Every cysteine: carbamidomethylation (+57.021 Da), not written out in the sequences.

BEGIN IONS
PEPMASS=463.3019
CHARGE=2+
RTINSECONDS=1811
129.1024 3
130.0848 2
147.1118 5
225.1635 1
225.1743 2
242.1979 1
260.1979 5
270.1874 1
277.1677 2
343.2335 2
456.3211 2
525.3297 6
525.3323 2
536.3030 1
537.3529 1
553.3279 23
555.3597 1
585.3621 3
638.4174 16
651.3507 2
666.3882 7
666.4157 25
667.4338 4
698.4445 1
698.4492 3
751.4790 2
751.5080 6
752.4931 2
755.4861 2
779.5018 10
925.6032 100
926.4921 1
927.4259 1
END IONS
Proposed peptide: RLPWIIK [fairly confident]
Modifications: none | Molecular formula: C46H76N12O8 | Monoisotopic mass: 924.5909 Da | Mass error: -1.8 ppm | Matched intensity: 81% | Bonds covered: 4 of 6 | Residues whose order the peaks leave open: R1-L2, P3-W4
Identified fragments:
925.6032,p
666.4157,b5
553.3279,b4
638.4174,a5
779.5018,b6
147.1118,y1
260.1979,y2
129.1024,y1-H2O
130.0848,y1-NH3
525.3323,a4
277.1677,b4 2+
270.1874,b2
536.3030,b4-NH3
242.1979,a2

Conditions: Biological source: Schistosoma haematobium. Conditions of this sample: strain: Egyptian strain. Proteins were digested with trypsin. The spectra were recorded on TripleTOF 5600.